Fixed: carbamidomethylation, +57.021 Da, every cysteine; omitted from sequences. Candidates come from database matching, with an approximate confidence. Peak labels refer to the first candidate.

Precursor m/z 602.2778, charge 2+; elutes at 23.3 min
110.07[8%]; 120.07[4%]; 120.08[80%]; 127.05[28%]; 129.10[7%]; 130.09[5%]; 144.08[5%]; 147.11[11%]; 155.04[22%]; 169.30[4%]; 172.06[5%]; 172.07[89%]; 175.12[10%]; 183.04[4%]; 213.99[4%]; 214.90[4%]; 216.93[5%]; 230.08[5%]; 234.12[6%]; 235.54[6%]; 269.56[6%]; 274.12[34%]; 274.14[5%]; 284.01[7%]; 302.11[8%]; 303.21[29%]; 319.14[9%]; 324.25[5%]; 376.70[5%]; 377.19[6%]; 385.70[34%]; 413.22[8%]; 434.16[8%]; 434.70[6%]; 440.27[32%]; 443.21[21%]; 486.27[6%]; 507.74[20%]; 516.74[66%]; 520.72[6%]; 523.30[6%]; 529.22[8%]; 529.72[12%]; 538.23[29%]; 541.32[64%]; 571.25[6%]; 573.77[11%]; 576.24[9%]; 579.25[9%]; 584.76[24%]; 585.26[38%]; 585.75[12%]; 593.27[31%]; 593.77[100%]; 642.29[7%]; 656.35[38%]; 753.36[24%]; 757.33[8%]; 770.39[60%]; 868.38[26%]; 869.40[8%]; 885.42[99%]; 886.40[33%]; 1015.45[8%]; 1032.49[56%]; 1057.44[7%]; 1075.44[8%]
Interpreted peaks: y1 +K (147.11) | y2 +R (303.21) | y3 +H (440.27) | y4 +T (541.32) | y5 +D (656.35) | y6 +N (770.39) | y6²⁺ (385.70) | y7 +D (885.42) | y7²⁺ (443.21) | y8 +F (1032.49) | y8²⁺ (516.74) | y9²⁺ +N (573.77) | b2 +GN (172.07) | b3 +F (319.14) | b4 +D (434.16) | b9 (1057.44) | b9²⁺ (529.22) | y1-H2O (129.10) | y1-NH3 (130.09) | y4-H2O (523.30) | y6-NH3 (753.36) | y6-H2O²⁺ (376.70) | y6-NH3²⁺ (377.19) | y7-NH3 (868.38) | y7-NH3²⁺ (434.70) | y8-NH3 (1015.45) | y8-H2O²⁺ (507.74) | b2-NH3 (155.04) | b3-NH3 (302.11) | b9-NH3²⁺ (520.72) | a2 (144.08) | precursor-H2O²⁺ (593.27) | precursor-NH3²⁺ (593.77) | int. DN (230.08) | Imm-H (110.07) | Imm-F (120.08)
Match: GNFDNDTHRK (0.99)
Modified residues: none; Precursor error: -1.5 ppm; Matched intensity: 74%; Protein match: EGF-like repeat and discoidin I-like domain-containing protein 3 (EDIL3, O43854); Residues: 435-444; Organism: Homo sapiens

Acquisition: In terms of species, the sample is from Homo sapiens. Method used for fragmentation: HCD.